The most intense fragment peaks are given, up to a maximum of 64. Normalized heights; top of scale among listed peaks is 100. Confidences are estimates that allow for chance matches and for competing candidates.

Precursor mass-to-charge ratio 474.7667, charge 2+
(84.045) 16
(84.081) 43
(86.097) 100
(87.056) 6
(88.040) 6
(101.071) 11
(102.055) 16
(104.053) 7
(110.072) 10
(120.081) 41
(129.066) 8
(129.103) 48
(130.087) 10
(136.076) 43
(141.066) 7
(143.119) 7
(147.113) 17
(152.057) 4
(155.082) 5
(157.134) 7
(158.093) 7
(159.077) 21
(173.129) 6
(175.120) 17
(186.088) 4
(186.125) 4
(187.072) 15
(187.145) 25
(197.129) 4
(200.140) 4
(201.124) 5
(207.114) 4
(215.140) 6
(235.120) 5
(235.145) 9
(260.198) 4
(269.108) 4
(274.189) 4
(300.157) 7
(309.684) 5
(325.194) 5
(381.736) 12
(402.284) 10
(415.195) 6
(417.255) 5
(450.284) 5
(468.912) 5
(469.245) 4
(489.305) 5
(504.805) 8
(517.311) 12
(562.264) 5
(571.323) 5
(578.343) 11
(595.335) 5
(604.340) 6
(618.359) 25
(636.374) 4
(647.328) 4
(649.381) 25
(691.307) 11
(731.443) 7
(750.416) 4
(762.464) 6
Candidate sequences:
* DALAQFRK	confident
Elemental formula: C42H69N13O12; Matched intensity: 53%; Cleavages seen: 6 of 7; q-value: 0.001; Precursor neutral mass: 947.519 Da; Residues the ladder does not order: F6-R7
What each peak is: 147.113 y1 +K | 450.284 y3 +FR | 578.343 y4 +Q | 649.381 y5 +A | 325.194 y5 2+ | 762.464 y6 +L | 381.736 y6 2+ | 417.255 y7 2+ +A | 187.072 b2 +DA | 300.157 b3 +L | 129.103 y1-H2O | 130.087 y1-NH3 | 88.040 a1 | 159.077 a2 | 84.045 imm(Q-NH3) | 84.081 imm(K-NH3) | 86.097 imm(L/I) | 101.071 imm(Q) | 120.081 imm(F)
Likely co-fragmented peptide: KGNDFEITDKVR/3 at m/z 474.58, with 175.120 y1 | 186.125 b2 | 274.189 y2 | 402.284 y3 | 415.195 b4 | 517.311 y4 | 562.264 b5 | 618.359 y5 | 691.307 b6 | 731.443 y6

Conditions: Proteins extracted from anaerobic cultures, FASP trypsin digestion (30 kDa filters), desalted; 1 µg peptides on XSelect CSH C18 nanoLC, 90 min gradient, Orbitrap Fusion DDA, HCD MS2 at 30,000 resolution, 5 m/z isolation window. Conditions of this sample: organism: mouse cecal microbiota; treatment: 100% U-13C glucose labelling; medium: deoxygenated M9 medium with 0.3 g/L sodium thioglycolate; setting: anaerobic incubation. The proteins were cleaved with trypsin. Instrument and fragmentation method: Orbitrap Fusion Lumos, HCD.